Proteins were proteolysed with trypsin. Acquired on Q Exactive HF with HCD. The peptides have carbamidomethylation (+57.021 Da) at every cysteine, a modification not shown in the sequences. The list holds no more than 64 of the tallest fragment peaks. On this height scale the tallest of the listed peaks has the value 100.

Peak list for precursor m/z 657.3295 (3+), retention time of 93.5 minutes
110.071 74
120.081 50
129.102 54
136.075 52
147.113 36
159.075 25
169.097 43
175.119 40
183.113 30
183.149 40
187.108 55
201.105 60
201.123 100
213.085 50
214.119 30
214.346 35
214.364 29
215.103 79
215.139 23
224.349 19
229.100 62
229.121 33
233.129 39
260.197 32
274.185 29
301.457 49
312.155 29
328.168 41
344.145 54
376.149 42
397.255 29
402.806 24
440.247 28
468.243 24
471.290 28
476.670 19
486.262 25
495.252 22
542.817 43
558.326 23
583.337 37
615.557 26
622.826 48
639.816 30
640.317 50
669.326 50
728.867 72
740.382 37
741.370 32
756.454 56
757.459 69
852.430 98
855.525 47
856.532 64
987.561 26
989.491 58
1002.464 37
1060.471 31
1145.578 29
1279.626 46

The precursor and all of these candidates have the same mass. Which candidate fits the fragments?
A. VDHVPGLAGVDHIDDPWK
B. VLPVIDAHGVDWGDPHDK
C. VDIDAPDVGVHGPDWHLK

Best fit: C
Looking at matched b and y ions, we get 2 for A, 1 for B and 11 for C.

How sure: 0.99
Assigned peaks: imm. H at 110.071, y1-H2O at 129.102, y1 at 147.113, a2 at 187.108, b2 at 215.103, y2 at 260.197, int(PDV) at 312.155, int(DID) at 344.145, y3 at 397.255, int(PDVGV) at 468.243, y8++ at 495.252, y4 at 583.337, y11++ at 622.826, y13++ at 728.867, y7 at 852.430, y8 at 989.491, y10 at 1145.578